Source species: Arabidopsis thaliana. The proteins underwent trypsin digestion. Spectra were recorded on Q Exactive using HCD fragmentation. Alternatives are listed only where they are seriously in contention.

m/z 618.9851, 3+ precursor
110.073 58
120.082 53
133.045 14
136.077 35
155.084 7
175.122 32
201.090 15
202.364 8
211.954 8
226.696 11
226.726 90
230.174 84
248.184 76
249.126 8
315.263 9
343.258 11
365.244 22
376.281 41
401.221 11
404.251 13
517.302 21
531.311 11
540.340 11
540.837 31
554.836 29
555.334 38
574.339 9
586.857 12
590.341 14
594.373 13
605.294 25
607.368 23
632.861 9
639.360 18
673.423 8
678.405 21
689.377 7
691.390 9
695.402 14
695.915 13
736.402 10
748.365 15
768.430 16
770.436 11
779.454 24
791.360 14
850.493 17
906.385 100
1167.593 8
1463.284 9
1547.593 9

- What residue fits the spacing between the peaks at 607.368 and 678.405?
  Here the gap is 71.037, a match for alanine (A) with its residue mass of 71.037.

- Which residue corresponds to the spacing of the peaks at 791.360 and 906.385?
  A residue mass of 115.027, that of aspartate (D), matches the observed gap of 115.025.

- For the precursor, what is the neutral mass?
  First m/z − 1.00728, then × 3: 1853.933 Da.

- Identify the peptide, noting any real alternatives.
  [TMT6plex]-MEDEGDVATAFTLAR
Conf.: 99%

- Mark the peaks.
  y1	175.122
y5	607.368
y6	678.405
y7	779.454
y8	850.493
b3	605.294
b5	791.360
b6	906.385
y5-NH3	590.341
imm(F)	120.082
tag ion	230.174

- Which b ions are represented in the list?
  b3, b5 and b6.

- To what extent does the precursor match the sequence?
  Calculated m/z: 618.9750; error: +16.3 ppm.

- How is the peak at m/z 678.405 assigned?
  Assignment for m/z 678.405: y6, i.e. the last 6 residues (AFTLAR), charge 1+.